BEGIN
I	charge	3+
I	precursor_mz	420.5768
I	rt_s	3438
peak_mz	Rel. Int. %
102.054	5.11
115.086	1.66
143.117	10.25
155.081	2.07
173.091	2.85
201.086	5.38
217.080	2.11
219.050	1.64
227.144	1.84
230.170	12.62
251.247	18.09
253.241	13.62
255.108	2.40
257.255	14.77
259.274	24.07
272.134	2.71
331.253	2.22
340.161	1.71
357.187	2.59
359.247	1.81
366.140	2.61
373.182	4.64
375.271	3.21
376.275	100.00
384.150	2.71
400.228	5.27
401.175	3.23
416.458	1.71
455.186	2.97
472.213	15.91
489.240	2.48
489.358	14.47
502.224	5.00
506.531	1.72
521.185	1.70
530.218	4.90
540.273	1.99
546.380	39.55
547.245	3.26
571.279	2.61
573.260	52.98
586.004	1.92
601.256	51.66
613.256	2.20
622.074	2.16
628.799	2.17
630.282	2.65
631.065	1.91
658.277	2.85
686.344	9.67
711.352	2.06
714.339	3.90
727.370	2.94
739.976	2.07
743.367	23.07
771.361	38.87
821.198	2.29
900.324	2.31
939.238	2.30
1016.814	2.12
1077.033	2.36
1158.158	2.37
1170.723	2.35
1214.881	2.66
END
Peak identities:
* 376.275 = y1
* 489.358 = y2
* 546.380 = y3
* 201.086 = b2
* 357.187 = b3
* 472.213 = b4
* 601.256 = b5
* 714.339 = b6
* 771.361 = b7
* 359.247 = y1-NH3
* 340.161 = b3-NH3
* 455.186 = b4-NH3
* 173.091 = a2
* 573.260 = a5
* 686.344 = a6
* 743.367 = a7
* 272.134 = internal RD
* 401.175 = internal ERD
* 530.218 = internal ERDE
* 102.054 = immonium E
* 230.170 = whole tag
Possible sequences:
* AERDELGIK[TMT6plex] (0.99)
Mods: a TMT 6/10/11-plex tag on K9
Error: +0.1 ppm
Bond coverage: 7 of 8
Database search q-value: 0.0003
Protein: Rootletin (MGAL_10B030738, A0A8B6DTX0)
Location: 127-135
Organism: Mytilus galloprovincialis
Measured neutral mass: 1258.709 Da

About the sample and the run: The origin of the sample is Mytilus galloprovincialis. The protein sample was treated with trypsin for digestion. Instrument of acquisition: LTQ Orbitrap Elite.